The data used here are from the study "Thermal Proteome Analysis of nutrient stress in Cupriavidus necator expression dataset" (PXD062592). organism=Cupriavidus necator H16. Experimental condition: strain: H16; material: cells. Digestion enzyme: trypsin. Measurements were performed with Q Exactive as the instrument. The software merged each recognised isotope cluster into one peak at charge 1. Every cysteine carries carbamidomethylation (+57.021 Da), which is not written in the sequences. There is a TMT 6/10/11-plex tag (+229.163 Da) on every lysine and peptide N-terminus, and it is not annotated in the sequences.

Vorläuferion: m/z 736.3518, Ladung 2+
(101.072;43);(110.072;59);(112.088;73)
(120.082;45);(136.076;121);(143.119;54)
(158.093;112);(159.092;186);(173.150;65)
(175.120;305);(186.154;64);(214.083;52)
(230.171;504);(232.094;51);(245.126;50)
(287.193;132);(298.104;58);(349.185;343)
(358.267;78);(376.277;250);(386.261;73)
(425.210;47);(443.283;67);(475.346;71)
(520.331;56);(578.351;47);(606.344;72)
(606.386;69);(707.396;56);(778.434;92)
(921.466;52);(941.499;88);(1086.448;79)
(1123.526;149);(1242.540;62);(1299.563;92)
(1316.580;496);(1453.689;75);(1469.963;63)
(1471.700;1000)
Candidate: GVGYEWSDSSR, confident
Theoretical neutral mass: 1470.6942 Da; Source protein: Penicillin G acylase (H16_B2499, Q0JY93); Organism: Cupriavidus necator; Precursor neutral mass: 1470.689 Da; Specificity: one end was not made by the enzyme
Ion assignments:
(101.072;43) <?>;(110.072;59) <?>;(112.088;73) <imm R-NH3>
(120.082;45) <?>;(136.076;121) <imm Y>;(143.119;54) <?>
(158.093;112) <y1-NH3>;(159.092;186) <imm W>;(173.150;65) <?>
(175.120;305) <y1>;(186.154;64) <?>;(214.083;52) <?>
(230.171;504) <tag ion>;(232.094;51) <?>;(245.126;50) <y2-NH3>
(287.193;132) <b1>;(298.104;58) <?>;(349.185;343) <y3>
(358.267;78) <a2>;(376.277;250) <?>;(386.261;73) <b2>
(425.210;47) <?>;(443.283;67) <b3>;(475.346;71) <?>
(520.331;56) <?>;(578.351;47) <a4>;(606.344;72) <b4>
(606.386;69) <?>;(707.396;56) <?>;(778.434;92) <?>
(921.466;52) <b6>;(941.499;88) <?>;(1086.448;79) <y9>
(1123.526;149) <b8>;(1242.540;62) <?>;(1299.563;92) <?>
(1316.580;496) <?>;(1453.689;75) <?>;(1469.963;63) <?>
(1471.700;1000) <precursor>